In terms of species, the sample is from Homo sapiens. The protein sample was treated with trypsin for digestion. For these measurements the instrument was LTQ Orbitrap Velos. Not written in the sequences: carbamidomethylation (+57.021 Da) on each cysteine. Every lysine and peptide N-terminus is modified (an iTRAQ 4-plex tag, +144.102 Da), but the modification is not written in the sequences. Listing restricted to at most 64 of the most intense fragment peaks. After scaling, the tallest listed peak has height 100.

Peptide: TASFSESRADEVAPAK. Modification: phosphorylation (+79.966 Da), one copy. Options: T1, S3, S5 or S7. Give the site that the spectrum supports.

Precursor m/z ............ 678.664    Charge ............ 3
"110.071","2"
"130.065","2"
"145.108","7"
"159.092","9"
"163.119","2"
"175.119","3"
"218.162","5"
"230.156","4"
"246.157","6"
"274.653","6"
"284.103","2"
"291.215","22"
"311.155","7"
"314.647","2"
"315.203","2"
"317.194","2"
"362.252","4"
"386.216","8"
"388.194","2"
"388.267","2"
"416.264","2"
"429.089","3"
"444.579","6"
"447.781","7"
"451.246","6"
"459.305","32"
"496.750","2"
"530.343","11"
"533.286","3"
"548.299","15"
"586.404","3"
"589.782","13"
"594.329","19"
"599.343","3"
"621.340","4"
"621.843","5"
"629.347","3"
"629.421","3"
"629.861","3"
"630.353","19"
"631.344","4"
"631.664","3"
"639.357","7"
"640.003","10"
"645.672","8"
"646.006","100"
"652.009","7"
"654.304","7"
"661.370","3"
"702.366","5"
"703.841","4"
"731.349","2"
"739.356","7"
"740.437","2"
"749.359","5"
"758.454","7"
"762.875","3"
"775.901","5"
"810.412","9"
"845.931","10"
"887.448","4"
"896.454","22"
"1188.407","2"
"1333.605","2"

It sits on S3: TAS[Phospho]FSESRADEVAPAK. What is seen for b1 at 246.157 and b2 at 317.194 fits S3 and does not fit T1. Placement on S3 fits y12²⁺ at 702.366 and y13²⁺ at 775.901; placement on S5 does not. Checked against y10²⁺ at 594.329, y12²⁺ at 702.366 and y13²⁺ at 775.901: S3 fits, no fit for S7.

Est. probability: 98%
Assignments: cleaved tag 145.11 | a1 218.16 | y3²⁺ 230.16 | b1 246.16 | y1 291.22 | b2 317.19 | y2 362.25 | b3-H3PO4 386.22 | y3 459.31 | b8-H3PO4²⁺ 496.75 | y4 530.34 | b4-H3PO4 533.29 | b10-H3PO4²⁺ 589.78 | y10²⁺ 594.33 | p-H3PO4³⁺ 646.01 | b11-H3PO4²⁺ 654.30 | y12²⁺ 702.37 | b12-H3PO4²⁺ 703.84 | b13-H3PO4²⁺ 739.36 | y6-H2O 740.44 | b6-H3PO4 749.36 | y6 758.45 | y13²⁺ 775.90 | y14-H3PO4²⁺ 810.41 | y15-H3PO4²⁺ 845.93